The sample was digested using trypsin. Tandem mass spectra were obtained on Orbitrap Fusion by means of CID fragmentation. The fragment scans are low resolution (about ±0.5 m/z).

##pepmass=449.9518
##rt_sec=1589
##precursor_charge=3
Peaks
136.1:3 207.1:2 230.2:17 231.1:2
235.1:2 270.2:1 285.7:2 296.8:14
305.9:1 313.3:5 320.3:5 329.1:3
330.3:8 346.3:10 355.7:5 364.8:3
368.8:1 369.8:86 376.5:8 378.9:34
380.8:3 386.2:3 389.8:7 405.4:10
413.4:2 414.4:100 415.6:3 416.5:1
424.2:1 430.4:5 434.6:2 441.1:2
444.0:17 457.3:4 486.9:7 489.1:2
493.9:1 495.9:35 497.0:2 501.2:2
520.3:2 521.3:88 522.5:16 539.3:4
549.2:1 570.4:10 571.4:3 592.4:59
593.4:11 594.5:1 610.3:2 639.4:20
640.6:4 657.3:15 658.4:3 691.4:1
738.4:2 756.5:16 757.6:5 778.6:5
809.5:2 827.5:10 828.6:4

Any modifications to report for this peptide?
Yes, the peptide is modified: a TMT 6/10/11-plex tag on the N-terminus and a TMT 6/10/11-plex tag on K8.

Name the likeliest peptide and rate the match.
[TMT6plex]-QSFPGILK[TMT6plex], probable

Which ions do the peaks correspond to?
- b3++, 296.8
- y4++ or a1, 330.3
- b5-H2O++, 364.8
- y1, 376.5
- y5++, 378.9
- b6++, 430.4
- y7++, 495.9
- b3, 592.4
- b3 isotope, 593.4
- y5, 756.5
- y5 isotope, 757.6